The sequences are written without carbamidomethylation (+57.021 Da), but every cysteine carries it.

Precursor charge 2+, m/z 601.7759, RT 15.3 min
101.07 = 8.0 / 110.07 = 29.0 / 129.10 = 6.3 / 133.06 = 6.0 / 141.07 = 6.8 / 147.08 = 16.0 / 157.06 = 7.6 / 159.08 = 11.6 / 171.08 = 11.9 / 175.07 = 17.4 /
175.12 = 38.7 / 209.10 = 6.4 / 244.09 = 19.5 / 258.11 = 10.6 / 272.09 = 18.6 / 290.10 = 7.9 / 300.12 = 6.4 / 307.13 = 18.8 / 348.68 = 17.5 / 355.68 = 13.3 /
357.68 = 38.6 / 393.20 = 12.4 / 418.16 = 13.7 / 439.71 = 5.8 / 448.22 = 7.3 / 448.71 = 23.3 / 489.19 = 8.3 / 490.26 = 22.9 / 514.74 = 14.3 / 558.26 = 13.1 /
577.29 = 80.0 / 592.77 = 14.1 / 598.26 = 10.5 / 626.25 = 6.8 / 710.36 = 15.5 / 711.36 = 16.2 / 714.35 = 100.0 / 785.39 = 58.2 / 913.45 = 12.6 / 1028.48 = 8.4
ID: SSDQAHSSVER (confidence 0.99)
PTMs: none; Formula: C46H75N17O21; Precursor mass error: +4.1 ppm; Backbone bonds with an ion: 8 of 10; Species: Homo sapiens; Observed mass: 1201.537 Da; Order not fixed by the main ion series: S8-E10
Peak assignments:
101.07 = 8.0 (imm. Q) / 110.07 = 29.0 (imm. H) / 129.10 = 6.3 (unknown) / 133.06 = 6.0 (unknown) / 141.07 = 6.8 (unknown) / 147.08 = 16.0 (a2) / 157.06 = 7.6 (b2-H2O) / 159.08 = 11.6 (unknown) / 171.08 = 11.9 (unknown) / 175.07 = 17.4 (b2) /
175.12 = 38.7 (y1) / 209.10 = 6.4 (int(AH)) / 244.09 = 19.5 (int(DQ)) / 258.11 = 10.6 (unknown) / 272.09 = 18.6 (b3-H2O) / 290.10 = 7.9 (b3) / 300.12 = 6.4 (unknown) / 307.13 = 18.8 (unknown) / 348.68 = 17.5 (y6-H2O^2) / 355.68 = 13.3 (unknown) /
357.68 = 38.6 (y6^2) / 393.20 = 12.4 (y7^2) / 418.16 = 13.7 (b4) / 439.71 = 5.8 (unknown) / 448.22 = 7.3 (y8-H2O^2) / 448.71 = 23.3 (y8-NH3^2) / 489.19 = 8.3 (b5) / 490.26 = 22.9 (y4) / 514.74 = 14.3 (y9^2) / 558.26 = 13.1 (y10^2) /
577.29 = 80.0 (y5) / 592.77 = 14.1 (p-H2O^2) / 598.26 = 10.5 (a6) / 626.25 = 6.8 (b6) / 710.36 = 15.5 (unknown) / 711.36 = 16.2 (unknown) / 714.35 = 100.0 (y6) / 785.39 = 58.2 (y7) / 913.45 = 12.6 (y8) / 1028.48 = 8.4 (y9)

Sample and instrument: This one is from Homo sapiens. Sample conditions: clinical group: histologically normal; time: adult; material: kidney; extract: basic reversed-phase peptide fractionation; method: basic reversed-phase fractionation, LTQ Orbitrap Velos; fraction: 19. Fragmented by HCD.